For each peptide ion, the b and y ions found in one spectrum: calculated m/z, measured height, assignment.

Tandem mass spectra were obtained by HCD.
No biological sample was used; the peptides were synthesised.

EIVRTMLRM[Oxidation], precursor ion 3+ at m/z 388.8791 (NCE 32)
(461.75, 100) y7^2
(412.22, 76) y6^2
(435.24, 56) y3
(166.05, 47) y1
(667.33, 20) y5
(322.15, 19) y2
(518.29, 15) y8^2
(566.28, 9) y4

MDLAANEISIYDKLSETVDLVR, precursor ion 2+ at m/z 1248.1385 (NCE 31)
(1637.87, 100) y14
(1437.76, 99) y12
(1159.67, 69) y10
(745.32, 68) b7
(387.27, 68) y3
(918.49, 66) y8
(1031.57, 52) y9
(360.16, 50) b3
(1274.70, 45) y11
(175.12, 40) y1
(702.41, 34) y6
(1750.96, 32) y15
(1033.04, 29) y18^2
(1550.84, 28) y13
(431.20, 27) b4
(247.07, 24) b2
(1125.10, 24) y20^2
(858.40, 23) b8
(502.30, 19) y4
(1068.56, 17) y19^2
(997.53, 17) y17^2
(831.46, 14) y7
(502.23, 14) b5
(1994.04, 12) y17
(1577.79, 12) b14
(819.44, 10) y14^2
(940.50, 9) y16^2
(601.37, 9) y5
(616.28, 9) b6
(875.98, 8) y15^2
(1880.00, 8) y16
(945.43, 8) b9
(274.19, 7) y2

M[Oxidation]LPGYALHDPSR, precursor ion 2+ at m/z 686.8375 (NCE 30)
(556.78, 100) y10^2
(1112.55, 61) y10
(359.20, 39) y3
(611.29, 11) y5
(795.41, 10) y7
(261.13, 10) b2
(1015.50, 8) y9
(724.37, 7) y6
(1014.47, 6) b9
(474.23, 5) y4
(175.12, 4) y1
(508.25, 4) y9^2
(479.74, 3) y8^2
(613.32, 3) y11^2
(958.47, 3) y8
(649.30, 2) b6
(358.18, 2) b3
(762.39, 1) b7
(578.26, 1) b5
(1225.63, 1) y11
(899.44, 1) b8
(415.20, 1) b4